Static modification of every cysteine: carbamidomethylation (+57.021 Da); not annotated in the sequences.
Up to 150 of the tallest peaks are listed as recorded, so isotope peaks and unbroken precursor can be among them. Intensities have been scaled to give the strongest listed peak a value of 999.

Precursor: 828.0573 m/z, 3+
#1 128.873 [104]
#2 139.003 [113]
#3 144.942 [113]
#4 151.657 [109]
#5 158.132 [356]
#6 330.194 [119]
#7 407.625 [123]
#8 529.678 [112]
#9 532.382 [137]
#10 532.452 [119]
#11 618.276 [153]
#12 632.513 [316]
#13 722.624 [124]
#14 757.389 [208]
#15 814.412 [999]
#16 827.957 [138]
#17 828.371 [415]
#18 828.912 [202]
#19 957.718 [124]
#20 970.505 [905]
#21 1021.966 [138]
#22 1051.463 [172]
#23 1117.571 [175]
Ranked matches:
1. NPYFDKNGNPSMFGVGNTAAQPR - low, 60%
2. other - low, 40%
Annotation:
y7: 757.39
y8: 814.41
y10: 970.51
y11: 1117.57

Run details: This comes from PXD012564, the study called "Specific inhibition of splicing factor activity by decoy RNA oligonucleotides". The sample was prepared from Homo sapiens. Digestion: trypsin. Analysis was carried out on Q Exactive. Multiply charged fragments may be listed at their singly charged m/z, since the data were charge-deconvoluted.